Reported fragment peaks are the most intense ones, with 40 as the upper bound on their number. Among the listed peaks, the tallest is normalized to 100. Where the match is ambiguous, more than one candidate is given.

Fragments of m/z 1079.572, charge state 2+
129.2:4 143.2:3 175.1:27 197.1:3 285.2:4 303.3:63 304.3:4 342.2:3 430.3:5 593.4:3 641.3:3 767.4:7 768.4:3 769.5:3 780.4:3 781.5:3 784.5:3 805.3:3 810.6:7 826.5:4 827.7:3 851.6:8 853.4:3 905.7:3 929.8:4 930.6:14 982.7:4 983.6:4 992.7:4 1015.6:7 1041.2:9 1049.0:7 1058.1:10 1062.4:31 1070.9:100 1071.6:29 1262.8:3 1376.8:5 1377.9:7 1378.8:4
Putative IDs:
1) QRGITINISHVEYQTDKR - probable
Modified residues: none; Formula: C92H152N30O30; Calculated monoisotopic mass: 2157.1291 Da; Source protein: Elongation factor Tu (tuf, A0QS98); Residues: 60-77; Species: Mycolicibacterium smegmatis; Residues the ladder does not order: R2-G3, I4-I8, H10-E12, Y13-D16
Peak identities:
- y1, 175.1
- y2, 303.3
- y6, 810.6
- y10, 1262.8
- y17++, 1015.6
- b3, 342.2
- b9, 983.6
- b17++, 992.7
- precursor-H2O++, 1070.9

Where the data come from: The biological material was derived from Mycolicibacterium smegmatis. Conditions of this sample: material: whole cells; medium: Middlebrook 7H9; time: mid-exponential phase (OD600 0.8); genotype: wild type. Digested with trypsin. The experiment used Orbitrap Fusion as its mass spectrometer. Expect fragment mass errors of up to 0.5 m/z.